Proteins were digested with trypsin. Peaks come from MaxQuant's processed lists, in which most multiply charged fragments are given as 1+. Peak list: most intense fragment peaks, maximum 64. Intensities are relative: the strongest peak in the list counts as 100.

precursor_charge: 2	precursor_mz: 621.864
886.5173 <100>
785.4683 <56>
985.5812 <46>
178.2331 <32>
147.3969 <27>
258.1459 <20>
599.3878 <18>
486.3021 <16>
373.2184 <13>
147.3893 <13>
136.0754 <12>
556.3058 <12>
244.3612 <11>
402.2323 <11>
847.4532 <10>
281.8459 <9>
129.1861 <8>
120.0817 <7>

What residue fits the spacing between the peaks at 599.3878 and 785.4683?
The two peaks differ by 186.0805; this matches tryptophan (W), residue mass 186.0793.

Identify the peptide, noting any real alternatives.
SAVVTWLLPTR
Match probability: 0.99

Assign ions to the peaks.
258.1459 b3
373.2184 y3
486.3021 y4
599.3878 y5
785.4683 y6
886.5173 y7
985.5812 y8

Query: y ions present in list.
y3, y4, y5, y6, y7 and y8.

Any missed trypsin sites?
It has none.